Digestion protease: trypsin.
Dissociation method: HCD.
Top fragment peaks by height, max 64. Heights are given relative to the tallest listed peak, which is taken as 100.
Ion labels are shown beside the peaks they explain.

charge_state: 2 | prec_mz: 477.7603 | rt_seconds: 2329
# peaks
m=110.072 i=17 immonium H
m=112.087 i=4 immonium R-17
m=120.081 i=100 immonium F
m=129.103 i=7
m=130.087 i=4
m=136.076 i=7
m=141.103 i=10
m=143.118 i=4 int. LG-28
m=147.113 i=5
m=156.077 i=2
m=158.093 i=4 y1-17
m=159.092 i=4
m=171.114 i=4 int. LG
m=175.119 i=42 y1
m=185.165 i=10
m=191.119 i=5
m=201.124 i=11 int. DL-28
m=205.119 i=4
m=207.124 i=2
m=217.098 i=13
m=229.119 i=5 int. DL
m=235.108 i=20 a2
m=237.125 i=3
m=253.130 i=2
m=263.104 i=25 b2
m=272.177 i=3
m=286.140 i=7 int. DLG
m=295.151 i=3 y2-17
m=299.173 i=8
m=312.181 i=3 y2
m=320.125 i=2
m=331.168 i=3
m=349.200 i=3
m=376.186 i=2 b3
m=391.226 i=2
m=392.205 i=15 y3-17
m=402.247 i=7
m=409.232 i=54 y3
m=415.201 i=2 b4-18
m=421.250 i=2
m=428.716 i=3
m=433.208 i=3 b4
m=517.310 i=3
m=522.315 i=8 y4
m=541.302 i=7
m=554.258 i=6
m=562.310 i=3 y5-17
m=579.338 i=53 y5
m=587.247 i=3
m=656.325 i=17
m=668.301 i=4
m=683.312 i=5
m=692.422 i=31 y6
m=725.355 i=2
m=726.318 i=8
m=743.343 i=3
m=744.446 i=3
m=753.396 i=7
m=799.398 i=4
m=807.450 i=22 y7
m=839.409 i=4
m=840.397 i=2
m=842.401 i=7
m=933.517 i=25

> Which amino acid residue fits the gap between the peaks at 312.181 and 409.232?
A residue mass of 97.053, that of proline (P), matches the observed gap of 97.051.

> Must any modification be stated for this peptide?
No, none.

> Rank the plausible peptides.
  FDLGLPHR 0.99

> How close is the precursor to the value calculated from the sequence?
We calculate m/z 477.7614, so the error is -2.4 ppm.

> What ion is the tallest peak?
m/z 120.081 is assigned as immonium F, that is, the immonium ion of phenylalanine.

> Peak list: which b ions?
b2, b3 and b4.